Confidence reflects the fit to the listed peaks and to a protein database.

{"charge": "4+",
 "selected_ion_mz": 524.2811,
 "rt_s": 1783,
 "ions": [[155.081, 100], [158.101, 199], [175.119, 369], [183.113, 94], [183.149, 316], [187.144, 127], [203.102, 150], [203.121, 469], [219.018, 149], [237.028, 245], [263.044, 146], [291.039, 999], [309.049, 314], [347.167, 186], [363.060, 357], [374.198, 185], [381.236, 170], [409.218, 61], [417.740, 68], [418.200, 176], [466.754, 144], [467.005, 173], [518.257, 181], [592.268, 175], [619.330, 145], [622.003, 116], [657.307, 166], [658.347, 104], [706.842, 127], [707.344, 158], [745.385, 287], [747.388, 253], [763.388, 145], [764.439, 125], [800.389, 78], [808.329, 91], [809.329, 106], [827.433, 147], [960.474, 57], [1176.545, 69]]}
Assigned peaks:
mz,ion
175.119,y_1
745.385,y_6
960.474,y_8
1176.545,y_10
657.307,y_11^2+
706.842,y_12^2+
763.388,y_13^2+
827.433,y_14^2+
622.003,y_16^3+
466.754,y_16^4+
203.121,a_2
467.005,y_16^4+ M+1
707.344,y_12^2+ M+1
Best candidate: MVPIKIVHSESQPEKESR (99%)
Molecular formula: C90H152N26O29S | Calculated monoisotopic mass: 2093.0939 Da | Bonds covered: 9 of 17 | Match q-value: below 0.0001 | Source protein: Protein Shroom2 (Shroom2, A2ALU4) | Location: 1079-1096 | Precursor neutral mass: 2093.095 Da | Order not fixed by the main ion series: M1-V2, P3-I4, S9-E10, S11-Q12, P13-S17

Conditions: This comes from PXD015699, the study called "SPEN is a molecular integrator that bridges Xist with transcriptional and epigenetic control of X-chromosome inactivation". Material from Mus musculus was analysed. Experimental condition: material: nuclear extract; extract: GFP-trap immunoprecipitate. The sample was digested using trypsin. Spectra were recorded on Q Exactive HF-X using HCD fragmentation.